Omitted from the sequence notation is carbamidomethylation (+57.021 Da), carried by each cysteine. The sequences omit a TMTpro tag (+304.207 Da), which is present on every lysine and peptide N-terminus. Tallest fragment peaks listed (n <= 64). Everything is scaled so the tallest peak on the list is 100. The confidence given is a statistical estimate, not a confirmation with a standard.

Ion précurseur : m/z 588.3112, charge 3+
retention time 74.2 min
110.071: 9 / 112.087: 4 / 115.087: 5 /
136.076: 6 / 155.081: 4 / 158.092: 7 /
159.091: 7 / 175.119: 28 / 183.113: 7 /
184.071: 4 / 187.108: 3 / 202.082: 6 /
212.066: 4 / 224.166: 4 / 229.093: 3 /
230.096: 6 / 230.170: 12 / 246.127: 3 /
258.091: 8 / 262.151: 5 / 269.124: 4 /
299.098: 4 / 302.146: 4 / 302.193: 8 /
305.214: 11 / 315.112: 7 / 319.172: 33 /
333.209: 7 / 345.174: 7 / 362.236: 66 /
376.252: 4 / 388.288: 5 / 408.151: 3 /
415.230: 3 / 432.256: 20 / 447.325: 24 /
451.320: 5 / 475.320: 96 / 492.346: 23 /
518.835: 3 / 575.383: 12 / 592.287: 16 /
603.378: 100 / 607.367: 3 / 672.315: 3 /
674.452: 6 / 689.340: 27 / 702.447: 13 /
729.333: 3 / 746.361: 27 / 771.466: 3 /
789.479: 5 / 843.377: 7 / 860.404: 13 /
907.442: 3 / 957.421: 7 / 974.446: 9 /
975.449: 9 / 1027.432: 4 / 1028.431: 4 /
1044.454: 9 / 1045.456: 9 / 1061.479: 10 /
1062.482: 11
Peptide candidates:
1. GIQVSNNGPCLGSR (prob. 0.99)
Formula: C66[13C]7H124N22[15N]2O24S
Theoretical neutral mass: 1761.9117 Da
Precursor mass error: +0.1 ppm
Bonds covered: 13 of 13
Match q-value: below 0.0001
Taxon: Homo sapiens
Observed mass: 1761.912 Da
Marked peaks: y1 at 175.119, y2 at 262.151, y3 at 319.172, y4 at 432.256, y5 at 592.287, y6 at 689.340, y6²⁺ at 345.174, y7 at 746.361, y8 at 860.404, y9 at 974.446, y10 at 1061.479, b1 at 362.236, b2 at 475.320, b3 at 603.378, b4 at 702.447, b5 at 789.479, y1-NH3 at 158.092, y3-NH3 at 302.146, y4-NH3 at 415.230, y6-NH3 at 672.315, y7-NH3 at 729.333, y8-NH3 at 843.377, y9-NH3 at 957.421, y10-NH3 at 1044.454, b5-H2O at 771.466, a2 at 447.325, a3 at 575.383, a4 at 674.452, internal GP at 155.081, internal SN-H2O at 184.071, internal VS at 187.108, internal SN at 202.082, internal NN at 229.093, internal PC-CO at 230.096, internal PC at 258.091, internal NGP at 269.124, internal GPC at 315.112, immonium R-NH3 at 112.087, whole tag at 305.214, y9 isotope at 975.449, y10-NH3 isotope at 1045.456, y10 isotope at 1062.482

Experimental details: Taxonomy: Homo sapiens. Cardiomyocytes were lysed in SDS, reduced, alkylated, digested with trypsin, labelled with TMTpro, pooled and split into 20 high-pH fractions. FFPE heart tissue was digested label-free. Both were run on nanoLC C18 with Orbitrap Exploris 480 DDA. Proteins were subjected to digestion with trypsin. Recorded with HCD fragmentation (instrument: Orbitrap Exploris 480).